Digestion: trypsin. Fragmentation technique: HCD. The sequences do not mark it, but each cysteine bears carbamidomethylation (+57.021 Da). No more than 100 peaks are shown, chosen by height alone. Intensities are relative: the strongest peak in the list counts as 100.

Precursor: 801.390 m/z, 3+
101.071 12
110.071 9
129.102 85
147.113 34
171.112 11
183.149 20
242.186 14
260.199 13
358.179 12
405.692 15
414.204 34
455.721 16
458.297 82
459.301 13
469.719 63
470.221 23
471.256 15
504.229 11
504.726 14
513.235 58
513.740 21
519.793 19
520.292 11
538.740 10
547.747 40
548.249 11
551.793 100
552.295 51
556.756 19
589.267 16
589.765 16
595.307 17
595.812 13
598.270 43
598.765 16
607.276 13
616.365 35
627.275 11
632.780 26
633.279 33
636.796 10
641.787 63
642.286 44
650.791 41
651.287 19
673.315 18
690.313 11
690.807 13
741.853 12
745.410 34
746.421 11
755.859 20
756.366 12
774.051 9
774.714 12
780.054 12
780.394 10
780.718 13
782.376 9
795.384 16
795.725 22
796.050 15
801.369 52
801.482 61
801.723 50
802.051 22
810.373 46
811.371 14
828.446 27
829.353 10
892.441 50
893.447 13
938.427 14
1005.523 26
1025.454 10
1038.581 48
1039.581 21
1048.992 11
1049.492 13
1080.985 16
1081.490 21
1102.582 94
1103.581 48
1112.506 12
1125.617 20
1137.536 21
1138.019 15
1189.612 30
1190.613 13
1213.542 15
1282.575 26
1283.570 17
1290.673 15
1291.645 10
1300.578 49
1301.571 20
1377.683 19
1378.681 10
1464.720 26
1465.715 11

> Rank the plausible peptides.
KLNDSDHQSSTSPLM[Oxidation]EGTPTIK
Reliability: near certain
Alternative assignments: nothing close

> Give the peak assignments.
147.113 (y1 +K), 260.199 (y2 +I), 458.297 (y4 +PT), 616.365 (y6 +GT), 745.410 (y7 +E), 892.441 (y8 +M[Oxidation]), 1005.523 (y9 +L), 1102.582 (y10 +P), 551.793 (y10^2+), 1189.612 (y11 +S), 595.307 (y11^2+), 1290.673 (y12 +T), 1377.683 (y13 +S), 1464.720 (y14 +S), 1080.985 (y20^2+), 1137.536 (y21^2+ +L), 242.186 (b2 +KL), 471.256 (b4 +ND), 673.315 (b6 +SD), 810.373 (b7 +H), 405.692 (b7^2+), 938.427 (b8 +Q), 469.719 (b8^2+), 1025.454 (b9 +S), 513.235 (b9^2+), 1112.506 (b10 +S), 556.756 (b10^2+), 1213.542 (b11 +T), 607.276 (b11^2+), 1300.578 (b12 +S), 650.791 (b12^2+), 755.859 (b14^2+ +PL), 129.102 (y1-H2O), 828.446 (y8-CH4SO), 1038.581 (y10-CH4SO), 519.793 (y10-CH4SO^2+), 1125.617 (y11-CH4SO), 1048.992 (y20-CH4SO^2+), 504.229 (b9-H2O^2+), 504.726 (b9-NH3^2+), 547.747 (b10-H2O^2+), 598.270 (b11-H2O^2+), 1282.575 (b12-H2O), 641.787 (b12-H2O^2+), 690.313 (b13-H2O^2+), 690.807 (b13-NH3^2+), 782.376 (a7), 780.054 (parent-CH4SO^3+), 795.384 (parent-H2O^3+), 358.179 (int(PLM[Oxidation])), 101.071 (immonium Q), 110.071 (immonium H), 459.301 (y4 13C), 470.221 (b8^2+ 13C), 513.740 (b9^2+ 13C), 520.292 (y10-CH4SO^2+ 13C), 548.249 (b10-H2O^2+ 13C), 552.295 (y10^2+ 13C), 595.812 (y11^2+ 13C), 642.286 (b12-H2O^2+ 13C), 651.287 (b12^2+ 13C), 756.366 (b14^2+ 13C), 780.394 (parent-CH4SO^3+ 13C), 795.725 (parent-H2O^3+ 13C), 811.371 (b7 13C), 893.447 (y8 13C), 1039.581 (y10-CH4SO 13C), 1049.492 (y20-CH4SO^2+ 13C), 1081.490 (y20^2+ 13C), 1103.581 (y10 13C), 1190.613 (y11 13C), 1283.570 (b12-H2O 13C), 1301.571 (b12 13C), 1378.681 (y13 13C), 1465.715 (y14 13C)

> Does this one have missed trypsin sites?
Number missed: 1, directly after K1.